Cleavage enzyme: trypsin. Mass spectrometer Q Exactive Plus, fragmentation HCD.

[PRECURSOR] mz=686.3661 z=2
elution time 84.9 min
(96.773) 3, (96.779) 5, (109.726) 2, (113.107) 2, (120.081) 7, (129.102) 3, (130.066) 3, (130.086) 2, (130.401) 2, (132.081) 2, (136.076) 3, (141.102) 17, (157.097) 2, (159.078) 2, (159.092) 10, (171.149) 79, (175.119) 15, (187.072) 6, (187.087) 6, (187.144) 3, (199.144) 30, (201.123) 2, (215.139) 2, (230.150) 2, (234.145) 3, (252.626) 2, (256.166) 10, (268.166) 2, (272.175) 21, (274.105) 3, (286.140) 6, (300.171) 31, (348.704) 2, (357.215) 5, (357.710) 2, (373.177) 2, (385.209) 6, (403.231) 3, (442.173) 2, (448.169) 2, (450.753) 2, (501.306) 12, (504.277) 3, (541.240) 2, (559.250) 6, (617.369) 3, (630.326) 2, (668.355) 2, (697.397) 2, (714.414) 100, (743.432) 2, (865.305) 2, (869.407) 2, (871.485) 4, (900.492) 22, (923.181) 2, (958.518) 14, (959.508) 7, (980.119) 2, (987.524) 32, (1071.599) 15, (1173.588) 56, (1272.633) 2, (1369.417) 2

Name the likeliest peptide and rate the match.
VVGESWPLTIDR 99%

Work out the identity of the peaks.
- y1, 175.119
- y3, 403.231
- y4, 504.277
- y5, 617.369
- y6, 714.414
- y6(2+), 357.710
- y7, 900.492
- y7(2+), 450.753
- y8, 987.524
- y10, 1173.588
- b2, 199.144
- b3, 256.166
- b4, 385.209
- y6-NH3, 697.397
- y6-H2O(2+), 348.704
- a2, 171.149
- a4, 357.215
- internal-VG-CO, 129.102
- internal-VG, 157.097
- internal-GE-CO, 159.078
- internal-GE, 187.072
- internal-LT-CO, 187.144
- internal-LT, 215.139
- internal-GES, 274.105
- internal-VGE, 286.140
- imm(W), 159.092

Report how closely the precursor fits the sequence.
Expected m/z 686.3670; deviation -1.3 ppm.